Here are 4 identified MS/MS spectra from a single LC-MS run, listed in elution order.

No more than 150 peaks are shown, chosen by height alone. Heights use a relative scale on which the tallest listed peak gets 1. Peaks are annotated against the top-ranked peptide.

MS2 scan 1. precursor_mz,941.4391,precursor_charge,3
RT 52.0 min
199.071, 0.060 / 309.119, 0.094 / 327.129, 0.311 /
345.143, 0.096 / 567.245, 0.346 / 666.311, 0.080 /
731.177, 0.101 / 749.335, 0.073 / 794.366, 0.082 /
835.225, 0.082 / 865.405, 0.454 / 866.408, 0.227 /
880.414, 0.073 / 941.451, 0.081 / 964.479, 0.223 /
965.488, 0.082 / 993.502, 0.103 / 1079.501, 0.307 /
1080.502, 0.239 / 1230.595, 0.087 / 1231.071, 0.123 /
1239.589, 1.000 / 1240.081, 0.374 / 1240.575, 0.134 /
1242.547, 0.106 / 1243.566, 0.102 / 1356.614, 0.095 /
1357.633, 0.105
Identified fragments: 865.405 [y8]; 567.245 [y5]; 327.129 [b3-H2O]; 1079.501 [y10]; 1080.502 [y10 isotope]; 866.408 [y8 isotope]; 964.479 [y9]; 1242.547 [y11]; 345.143 [b3]; 1356.614 [y12]; 1230.595 [y21-NH3++]; 794.366 [y7]; 965.488 [y9 isotope]; 666.311 [y6]; 199.071 [b2-H2O]
Assignment: ESQPGPQK[GG]EELQNYDVAQVSDSMK selected as M+1, 90%
Modified residues: a diglycine remnant of ubiquitin on K8

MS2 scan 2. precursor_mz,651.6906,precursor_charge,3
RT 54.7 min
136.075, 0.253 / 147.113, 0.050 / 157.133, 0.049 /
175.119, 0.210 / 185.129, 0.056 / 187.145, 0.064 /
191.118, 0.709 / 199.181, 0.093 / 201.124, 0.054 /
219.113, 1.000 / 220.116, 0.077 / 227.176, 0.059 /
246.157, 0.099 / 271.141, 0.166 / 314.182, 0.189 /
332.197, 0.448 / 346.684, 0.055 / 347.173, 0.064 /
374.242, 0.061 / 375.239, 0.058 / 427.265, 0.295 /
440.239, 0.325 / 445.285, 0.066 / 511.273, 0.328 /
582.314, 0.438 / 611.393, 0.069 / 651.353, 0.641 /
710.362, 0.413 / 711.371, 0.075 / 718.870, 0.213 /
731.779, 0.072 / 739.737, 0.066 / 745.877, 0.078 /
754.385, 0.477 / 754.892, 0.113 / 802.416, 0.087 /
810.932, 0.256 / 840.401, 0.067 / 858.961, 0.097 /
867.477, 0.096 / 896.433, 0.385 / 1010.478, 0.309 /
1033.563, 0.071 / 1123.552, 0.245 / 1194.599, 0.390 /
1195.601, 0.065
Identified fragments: 219.113 [b2]; 191.118 [a2]; 651.353 [precursor+++]; 754.385 [y14++]; 332.197 [b3]; 582.314 [y6]; 710.362 [y7]; 1194.599 [y12]; 896.433 [y9]; 511.273 [y5]; 440.239 [y4]; 1010.478 [y10]; 427.265 [b4-H2O]; 810.932 [y15++]; 1123.552 [y11]; 718.870 [y13++]; 175.119 [y1]; 314.182 [b3-H2O]; 271.141 [int(QAA)]; 754.892 [y14++ isotope]; 246.157 [y2]; 858.961 [y16-NH3++]; 867.477 [y16++]; 199.181 [int(LL-CO)]; 802.416 [y15-NH3++]; 745.877 [y14-NH3++]; 220.116 [b2 isotope]; 711.371 [y7 isotope]; 445.285 [b4]; 1195.601 [y12 isotope]; 347.173 [y7-NH3++]; 374.242 [int(FLL)]; 227.176 [int(LL)]; 185.129 [int(LA)]; 157.133 [int(LA-CO)]
Assignment: AFLLAK[GG]ALNGEQAAGHAR selected as M+1, 99%
Modified residues: a diglycine remnant of ubiquitin on K6

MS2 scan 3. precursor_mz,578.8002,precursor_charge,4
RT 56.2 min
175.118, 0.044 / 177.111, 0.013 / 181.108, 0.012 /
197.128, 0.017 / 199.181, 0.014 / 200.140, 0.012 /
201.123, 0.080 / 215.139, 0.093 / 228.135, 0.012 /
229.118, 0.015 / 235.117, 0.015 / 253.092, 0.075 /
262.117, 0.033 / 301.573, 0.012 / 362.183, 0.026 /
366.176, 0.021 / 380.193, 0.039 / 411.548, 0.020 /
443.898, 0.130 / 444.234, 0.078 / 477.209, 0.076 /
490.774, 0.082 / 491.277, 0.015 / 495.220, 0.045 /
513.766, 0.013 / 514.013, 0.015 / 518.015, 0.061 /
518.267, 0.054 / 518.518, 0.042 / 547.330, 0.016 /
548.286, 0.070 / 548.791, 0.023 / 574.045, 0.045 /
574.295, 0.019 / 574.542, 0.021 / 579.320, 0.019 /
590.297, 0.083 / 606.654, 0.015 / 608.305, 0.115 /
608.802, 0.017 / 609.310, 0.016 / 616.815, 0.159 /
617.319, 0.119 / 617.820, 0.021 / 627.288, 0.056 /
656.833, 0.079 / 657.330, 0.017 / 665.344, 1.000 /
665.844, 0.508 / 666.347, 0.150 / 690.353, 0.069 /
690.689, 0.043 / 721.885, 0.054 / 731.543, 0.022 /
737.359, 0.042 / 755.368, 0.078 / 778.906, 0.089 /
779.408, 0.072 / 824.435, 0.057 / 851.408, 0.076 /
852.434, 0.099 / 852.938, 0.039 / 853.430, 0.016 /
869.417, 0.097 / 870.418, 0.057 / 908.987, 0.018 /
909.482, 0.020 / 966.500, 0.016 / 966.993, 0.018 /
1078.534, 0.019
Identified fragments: 665.344 [y9++]; 665.844 [y9++ isotope]; 616.815 [y8++]; 666.347 [y9++ 2nd isotope]; 443.898 [y9+++]; 617.319 [y8++ isotope]; 608.305 [b5]; 852.434 [y12++]; 869.417 [b7]; 215.139 [a2]; 778.906 [y11++]; 590.297 [b5-H2O]; 490.774 [y6++]; 201.123 [int(DL-CO)]; 656.833 [y9-NH3++]; 755.368 [b6]; 444.234 [y9+++ isotope]; 477.209 [b4-H2O]; 851.408 [b7-H2O]; 253.092 [int(HD)]; 779.408 [y11++ isotope]; 548.286 [y7++]; 690.353 [y15+++]; 518.015 [y15++++]; 824.435 [y5]; 870.418 [b7 isotope]; 518.267 [y15++++ isotope]; 721.885 [y10++]; 574.045 [precursor-H2O++++]; 495.220 [b4]; 175.118 [y1]; 690.689 [y15+++ isotope]; 737.359 [b6-H2O]; 518.518 [y15++++ 2nd isotope]; 852.938 [y12++ isotope]; 380.193 [b3]; 262.117 [int(FN)]; 362.183 [b3-H2O]; 548.791 [y7++ isotope]; 574.542 [precursor-NH3++++ isotope]; 617.820 [y8++ 2nd isotope]; 366.176 [int(LHD)]; 909.482 [y13++ isotope]; 411.548 [y8+++]; 1078.534 [y7-NH3]; 574.295 [precursor-NH3++++]; 908.987 [y13++]; 966.993 [y14++ isotope]; 657.330 [y9-NH3++ isotope]; 609.310 [b5 isotope]; 966.500 [y14++]; 235.117 [int(PH)]; 229.118 [int(DL)]; 491.277 [y6++ isotope]; 228.135 [int(NL)]; 200.140 [int(NL-CO)]
Assignment: ELHDLFNLPHDRPYFK[GG]R selected as M+1, 99%
Modified residues: a diglycine remnant of ubiquitin on K16

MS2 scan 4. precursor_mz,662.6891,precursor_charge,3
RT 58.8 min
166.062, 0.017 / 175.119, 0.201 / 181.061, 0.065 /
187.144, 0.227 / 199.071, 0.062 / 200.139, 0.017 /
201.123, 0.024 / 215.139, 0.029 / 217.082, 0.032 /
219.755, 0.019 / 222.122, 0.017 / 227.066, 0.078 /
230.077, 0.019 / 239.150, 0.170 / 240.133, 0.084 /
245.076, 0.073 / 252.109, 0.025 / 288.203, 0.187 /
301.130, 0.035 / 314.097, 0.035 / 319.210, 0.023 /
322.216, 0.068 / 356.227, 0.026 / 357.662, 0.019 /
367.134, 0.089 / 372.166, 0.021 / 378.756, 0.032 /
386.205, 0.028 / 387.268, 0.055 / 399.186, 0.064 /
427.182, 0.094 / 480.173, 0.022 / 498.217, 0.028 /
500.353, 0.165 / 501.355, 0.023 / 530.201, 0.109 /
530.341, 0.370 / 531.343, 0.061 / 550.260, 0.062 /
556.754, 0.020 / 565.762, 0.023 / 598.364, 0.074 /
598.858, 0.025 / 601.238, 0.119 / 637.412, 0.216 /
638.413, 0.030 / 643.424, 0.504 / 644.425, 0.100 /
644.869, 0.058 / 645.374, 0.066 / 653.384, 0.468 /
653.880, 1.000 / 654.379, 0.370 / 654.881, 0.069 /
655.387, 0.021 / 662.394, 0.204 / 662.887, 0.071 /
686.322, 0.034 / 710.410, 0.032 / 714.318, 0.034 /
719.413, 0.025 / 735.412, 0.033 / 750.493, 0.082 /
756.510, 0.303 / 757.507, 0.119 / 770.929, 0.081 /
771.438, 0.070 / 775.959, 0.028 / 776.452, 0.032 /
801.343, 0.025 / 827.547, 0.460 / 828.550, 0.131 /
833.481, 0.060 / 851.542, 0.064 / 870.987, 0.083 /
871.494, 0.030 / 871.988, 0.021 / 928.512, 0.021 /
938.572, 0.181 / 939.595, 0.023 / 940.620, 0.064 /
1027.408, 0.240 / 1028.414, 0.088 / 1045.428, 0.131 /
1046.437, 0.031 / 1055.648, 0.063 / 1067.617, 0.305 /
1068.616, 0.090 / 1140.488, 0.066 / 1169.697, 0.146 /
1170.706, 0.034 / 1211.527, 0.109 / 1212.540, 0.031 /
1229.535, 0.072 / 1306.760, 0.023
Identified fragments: 653.880 [y10++]; 643.424 [y4]; 827.547 [y6]; 530.341 [y3]; 654.379 [y10++ isotope]; 756.510 [y5]; 1027.408 [b9-H2O]; 175.119 [y1]; 288.203 [y2]; 1169.697 [y9]; 828.550 [y6 isotope]; 1045.428 [b9]; 757.507 [y5 isotope]; 1211.527 [b11-H2O]; 530.201 [int(YHND)]; 644.425 [y4 isotope]; 427.182 [b4-H2O]; 367.134 [int(HND)]; 1028.414 [b9-H2O isotope]; 870.987 [y14++]; 770.929 [y12++]; 227.066 [b2-H2O]; 245.076 [b2]; 1229.535 [b11]; 771.438 [y12++ isotope]; 654.881 [y10++ 2nd isotope]; 322.216 [y4++]; 645.374 [y10-NH3++]; 1140.488 [b10-H2O]; 940.620 [y7]; 1055.648 [y8]; 531.343 [y3 isotope]; 644.869 [y10-H2O++]; 301.130 [int(YH)]; 314.097 [b3-H2O]; 1170.706 [y9 isotope]; 735.412 [y11++]; 378.756 [y5++]; 217.082 [a2]; 1212.540 [b11-H2O isotope]; 1046.437 [b9 isotope]; 871.494 [y14++ isotope]; 498.217 [b5-H2O]; 356.227 [int(LK[GG])]; 252.109 [int(HN)]; 201.123 [int(SL)]; 1306.760 [y10]; 655.387 [y10++ 3rd isotope]; 372.166 [int(AYH)]; 871.988 [y14++ 2nd isotope]; 928.512 [y15++]; 230.077 [int(ND)]
Assignment: EDSLAYHNDIALLK[GG]IR selected as M+1, 99%
Modified residues: a diglycine remnant of ubiquitin on K14

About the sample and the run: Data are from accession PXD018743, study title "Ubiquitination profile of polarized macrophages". Source species: Mus musculus. Sample conditions: material: macrophages; treatment: vehicle (PBS); extract: K-ε-GG ubiquitin remnant peptide enrichment. Proteolytic enzyme: trypsin. Fragmentation by HCD; spectra measured on Q Exactive.